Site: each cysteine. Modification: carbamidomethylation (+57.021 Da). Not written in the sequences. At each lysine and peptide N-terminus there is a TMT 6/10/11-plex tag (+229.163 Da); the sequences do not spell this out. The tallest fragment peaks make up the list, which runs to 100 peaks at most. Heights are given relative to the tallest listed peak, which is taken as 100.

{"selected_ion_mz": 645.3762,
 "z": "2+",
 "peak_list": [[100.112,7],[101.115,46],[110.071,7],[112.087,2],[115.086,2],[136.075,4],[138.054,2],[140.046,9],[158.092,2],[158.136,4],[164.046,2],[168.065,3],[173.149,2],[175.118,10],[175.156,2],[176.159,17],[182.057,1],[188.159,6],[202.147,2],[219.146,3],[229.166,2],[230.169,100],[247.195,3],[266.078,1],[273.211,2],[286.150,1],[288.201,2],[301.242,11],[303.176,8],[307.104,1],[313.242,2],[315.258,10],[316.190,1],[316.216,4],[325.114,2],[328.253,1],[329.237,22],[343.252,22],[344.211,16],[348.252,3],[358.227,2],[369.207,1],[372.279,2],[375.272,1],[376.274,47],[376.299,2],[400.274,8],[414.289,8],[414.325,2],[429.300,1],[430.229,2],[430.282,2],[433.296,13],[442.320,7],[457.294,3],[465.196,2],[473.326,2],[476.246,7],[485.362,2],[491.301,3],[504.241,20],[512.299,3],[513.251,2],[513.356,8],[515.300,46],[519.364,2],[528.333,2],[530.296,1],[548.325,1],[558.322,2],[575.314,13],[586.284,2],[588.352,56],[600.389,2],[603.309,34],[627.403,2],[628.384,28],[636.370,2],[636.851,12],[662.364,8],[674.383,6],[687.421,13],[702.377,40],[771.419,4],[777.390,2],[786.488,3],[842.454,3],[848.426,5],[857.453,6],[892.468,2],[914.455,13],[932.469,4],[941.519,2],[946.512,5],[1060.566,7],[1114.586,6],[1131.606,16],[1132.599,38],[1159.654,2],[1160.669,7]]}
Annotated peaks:
376.274,y1
433.296,y2
548.325,y3
662.364,y4
777.390,y5
848.426,y6
343.252,b1
442.320,b2
513.356,b3
628.384,b4
857.453,b6
315.258,a1
414.325,a2
485.362,a3
600.389,a4
636.370,p-H2O^2
230.169,tag ion
Best match: LVADNDGK
Conf.: 0.99
Chemical formula: C50[13C]8H98N12[15N]2O18; Theoretical neutral mass: 1288.7393 Da; Mass error: -1.1 ppm; Intensity explained: 30%; Protein match: Dystrophin (NEMVEDRAFT_v1g105253, A7S5C8); Protein positions: 476-483

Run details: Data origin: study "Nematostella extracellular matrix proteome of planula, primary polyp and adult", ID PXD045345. Sample from Nematostella vectensis. Sample details: material: decellularized mesoglea (extracellular matrix). Digested with trypsin. Acquisition instrument: Q Exactive.